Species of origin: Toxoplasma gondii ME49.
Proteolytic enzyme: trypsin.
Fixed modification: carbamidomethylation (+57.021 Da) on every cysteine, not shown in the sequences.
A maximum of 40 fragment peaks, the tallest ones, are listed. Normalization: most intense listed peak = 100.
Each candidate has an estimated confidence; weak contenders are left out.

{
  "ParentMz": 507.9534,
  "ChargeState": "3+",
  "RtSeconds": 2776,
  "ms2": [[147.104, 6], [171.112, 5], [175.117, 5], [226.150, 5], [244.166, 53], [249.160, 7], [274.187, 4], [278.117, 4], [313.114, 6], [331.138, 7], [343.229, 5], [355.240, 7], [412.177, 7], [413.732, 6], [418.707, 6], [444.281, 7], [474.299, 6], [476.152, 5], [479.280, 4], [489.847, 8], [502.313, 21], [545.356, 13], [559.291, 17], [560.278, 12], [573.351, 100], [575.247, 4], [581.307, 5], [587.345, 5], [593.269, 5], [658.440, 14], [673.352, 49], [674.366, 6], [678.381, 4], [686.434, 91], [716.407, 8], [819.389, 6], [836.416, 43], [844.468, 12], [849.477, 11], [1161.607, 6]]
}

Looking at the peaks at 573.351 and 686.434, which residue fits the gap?
It works out to 113.083, which fits leucine or isoleucine (L/I) (residue mass 113.084).

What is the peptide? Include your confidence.
RVVFALYNDTVPK - 99%

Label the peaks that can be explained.
244.166 y2, 343.229 y3, 444.281 y4, 673.352 y6, 836.416 y7, 418.707 y7(2+), 355.240 b3, 502.313 b4, 573.351 b5, 686.434 b6, 819.389 y7-NH3, 674.366 y12-H2O(2+), 1161.607 b10-H2O, 581.307 b10-H2O(2+), 545.356 a5, 658.440 a6